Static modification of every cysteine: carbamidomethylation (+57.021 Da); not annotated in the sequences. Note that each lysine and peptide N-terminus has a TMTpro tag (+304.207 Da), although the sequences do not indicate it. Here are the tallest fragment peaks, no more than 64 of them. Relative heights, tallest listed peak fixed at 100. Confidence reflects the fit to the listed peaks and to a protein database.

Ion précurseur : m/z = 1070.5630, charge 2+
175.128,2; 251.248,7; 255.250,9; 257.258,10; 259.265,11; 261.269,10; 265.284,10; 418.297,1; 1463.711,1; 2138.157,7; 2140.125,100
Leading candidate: LTSSVSCALDEAAAALTR
Chance of being right: 60%
Also possible: n/a
Precursor neutral mass: 2139.111 Da
Fragment ions: 2140.125 (precursor) | 418.297 (b1)

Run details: The sample was sourced from Cricetulus griseus. Experimental condition: run type: fraction series; strain: CHO-K1 GS; material: cells; extract: tryptic peptides, high pH reversed-phase fraction; fraction: fraction 3. Protease: trypsin. Mass spectrometer used: timsTOF Pro.